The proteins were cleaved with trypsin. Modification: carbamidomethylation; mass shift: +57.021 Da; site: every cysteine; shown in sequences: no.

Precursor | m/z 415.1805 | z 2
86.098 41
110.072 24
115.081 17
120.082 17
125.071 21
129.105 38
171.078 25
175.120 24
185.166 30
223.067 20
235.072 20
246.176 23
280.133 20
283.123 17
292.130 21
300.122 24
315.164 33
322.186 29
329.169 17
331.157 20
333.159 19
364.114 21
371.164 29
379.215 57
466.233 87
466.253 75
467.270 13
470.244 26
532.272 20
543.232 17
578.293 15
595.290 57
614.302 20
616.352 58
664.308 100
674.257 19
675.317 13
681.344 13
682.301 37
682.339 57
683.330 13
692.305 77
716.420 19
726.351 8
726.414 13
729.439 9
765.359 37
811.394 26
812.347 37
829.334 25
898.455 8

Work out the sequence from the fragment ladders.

The precursor at m/z 415.1805, charge 2+, has a neutral mass of 828.346 Da.

y series, read from the C-terminus, starting from water plus a proton (19.018):
y1 175.120: +156.102 = R
y2 322.186: +147.066 = F
y3 379.215: +57.029 = G
y4 466.233: +87.018 = S
y5 595.290: +129.057 = E
Last y ion to MH+: 234.06 = a gap consistent with M(+15.99) + S

b series from the N-terminal end, starting value H+ (1.007):
b2 235.072: +234.065 = a gap consistent with M(+15.99) + S
b3 364.114: +129.042 = E

Putting the steps together: [234.065 Da]ESGFR. This is not a full sequence.

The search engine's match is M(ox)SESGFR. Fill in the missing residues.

The gap of 234.065 is M(ox)S, calculated 234.067.
Total: 828.344 Da calculated, 828.346 Da from the precursor.

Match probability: 0.99
What each peak is:
175.120: y1 +R
322.186: y2 +F
379.215: y3 +G
466.233: y4 +S
595.290: y5 +E
682.301: y6 +S
235.072: b2 +M(ox)S
364.114: b3 +E
664.308: y6-H2O
333.159: y6-NH3(2+)
171.078: b2-CH4SO
300.122: b3-CH4SO
829.334: prec
292.130: SGF internal
120.082: immonium F